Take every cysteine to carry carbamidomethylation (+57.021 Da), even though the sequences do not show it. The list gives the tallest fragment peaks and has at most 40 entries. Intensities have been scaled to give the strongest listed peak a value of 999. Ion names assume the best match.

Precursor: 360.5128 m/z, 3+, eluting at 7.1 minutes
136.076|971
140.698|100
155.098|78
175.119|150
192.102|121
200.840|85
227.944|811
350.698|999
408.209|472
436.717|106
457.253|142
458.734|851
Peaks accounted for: 175.12 [y1 +R] | 457.25 [y4 +GQP] | 350.70 [y6²⁺ +SR] | 408.21 [y7²⁺ +D] | 458.73 [y8²⁺ +T] | 192.10 [y3-NH3²⁺] | 136.08 [imm. Y]
Top candidate: YTDSRGQPR 0.99
Modifications: none
Error: +0.9 ppm
Explained intensity: 76%
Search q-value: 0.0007
Precursor neutral mass: 1078.517 Da

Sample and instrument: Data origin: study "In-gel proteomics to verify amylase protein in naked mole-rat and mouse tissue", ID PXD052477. Species in the dataset: Mus musculus and Heterocephalus glaber. The sample: extract: in-gel tryptic digest. Digestion protease: trypsin. Recorded with HCD fragmentation (instrument: Orbitrap Exploris 480).